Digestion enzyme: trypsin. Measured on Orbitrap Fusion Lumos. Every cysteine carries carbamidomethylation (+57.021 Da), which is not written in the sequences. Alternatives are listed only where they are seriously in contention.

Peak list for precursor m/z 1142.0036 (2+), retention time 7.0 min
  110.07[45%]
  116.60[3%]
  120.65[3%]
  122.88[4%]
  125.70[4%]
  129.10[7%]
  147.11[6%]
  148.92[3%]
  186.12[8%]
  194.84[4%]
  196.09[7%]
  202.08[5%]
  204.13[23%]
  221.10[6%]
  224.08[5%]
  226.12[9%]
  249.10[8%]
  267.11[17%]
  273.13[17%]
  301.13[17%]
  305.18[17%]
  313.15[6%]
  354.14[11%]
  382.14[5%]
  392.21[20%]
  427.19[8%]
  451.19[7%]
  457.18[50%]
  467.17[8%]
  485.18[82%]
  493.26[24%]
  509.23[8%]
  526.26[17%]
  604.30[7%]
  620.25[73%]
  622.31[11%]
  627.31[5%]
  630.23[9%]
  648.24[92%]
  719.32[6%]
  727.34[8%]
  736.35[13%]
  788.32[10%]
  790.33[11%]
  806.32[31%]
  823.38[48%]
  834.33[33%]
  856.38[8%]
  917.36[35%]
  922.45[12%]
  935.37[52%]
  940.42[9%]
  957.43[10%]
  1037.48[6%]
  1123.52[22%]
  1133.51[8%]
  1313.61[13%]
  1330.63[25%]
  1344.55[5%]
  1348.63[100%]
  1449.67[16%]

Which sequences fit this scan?
MSEHYWTPQSNVSNETSTGK (prob. 99%)

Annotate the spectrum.
1348.63	y13
648.24	b5
485.18	b4
620.25	a5
935.37	b7
457.18	a4
823.38	y8
110.07	Imm-H
917.36	b7-H2O
834.33	b6
806.32	a6
1330.63	y13-H2O
493.26	y5
204.13	y2
1123.52	y11
392.21	y4
273.13	internal HY-CO
526.26	internal PQSNV
301.13	internal HY
267.11	internal EH
305.18	y3
1449.67	y14
736.35	y7
922.45	y9
622.31	y6
354.14	internal SEH
630.23	b5-H2O
226.12	internal PQ
186.12	y2-H2O
467.17	b4-H2O
427.19	internal PQSN
249.10	internal EH-H2O
604.30	y6-H2O
129.10	y1-H2O
451.19	internal YWT
719.32	y7-NH3
147.11	y1
313.15	internal PQS
1344.55	b11-NH3
202.08	internal SN